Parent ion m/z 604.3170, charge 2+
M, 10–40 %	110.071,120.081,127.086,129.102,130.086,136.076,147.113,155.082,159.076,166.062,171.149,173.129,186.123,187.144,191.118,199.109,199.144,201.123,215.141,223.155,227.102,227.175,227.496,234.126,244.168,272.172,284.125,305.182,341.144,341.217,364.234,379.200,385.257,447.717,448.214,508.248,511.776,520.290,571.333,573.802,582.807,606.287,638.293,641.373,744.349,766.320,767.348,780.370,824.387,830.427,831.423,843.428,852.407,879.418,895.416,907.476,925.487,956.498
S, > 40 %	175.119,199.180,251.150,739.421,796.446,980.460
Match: AGGPEGPAWLPR
Est. probability: 99%
Elemental formula: C55H82N16O15; Backbone bonds with an ion: 8 of 11; Precursor neutral mass: 1206.619 Da
Fragment annotation: [(175.119, "y1"), (272.172, "y2"), (385.257, "y3"), (571.333, "y4"), (739.421, "y6"), (796.446, "y7"), (925.487, "y8"), (511.776, "y9^2+"), (907.476, "y8-H2O"), (284.125, "GPE internal"), (341.144, "GGPE internal"), (638.293, "PEGPAW internal")]

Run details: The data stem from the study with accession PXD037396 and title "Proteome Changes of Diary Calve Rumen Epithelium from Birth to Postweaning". organism=Bos taurus. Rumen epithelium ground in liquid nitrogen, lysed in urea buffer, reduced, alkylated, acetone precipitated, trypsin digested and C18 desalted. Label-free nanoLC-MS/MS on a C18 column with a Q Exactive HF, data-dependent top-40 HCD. Proteins were digested with trypsin. Which instrument and fragmentation? Q Exactive HF and HCD.